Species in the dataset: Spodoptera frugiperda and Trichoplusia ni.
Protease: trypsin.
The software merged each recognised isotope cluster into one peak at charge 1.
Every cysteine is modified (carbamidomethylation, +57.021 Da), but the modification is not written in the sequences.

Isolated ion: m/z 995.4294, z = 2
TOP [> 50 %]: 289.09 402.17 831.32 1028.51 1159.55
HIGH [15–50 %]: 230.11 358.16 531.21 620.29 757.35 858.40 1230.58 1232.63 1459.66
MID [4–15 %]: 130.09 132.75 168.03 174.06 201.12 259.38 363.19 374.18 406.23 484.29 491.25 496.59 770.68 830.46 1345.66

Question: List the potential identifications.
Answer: [+42.0106]-MDLEDNAMGLTHEQTDK [99%]

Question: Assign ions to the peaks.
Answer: 130.09 [y1-NH3]; 174.06 [b1]; 230.11 [internal QT]; 289.09 [b2]; 358.16 [internal DLE]; 363.19 [y3]; 374.18 [a3]; 402.17 [b3]; 491.25 [y4]; 531.21 [b4]; 620.29 [y5]; 757.35 [y6]; 831.32 [b7]; 858.40 [y7]; 1028.51 [y9]; 1159.55 [y10]; 1230.58 [y11]; 1459.66 [y13]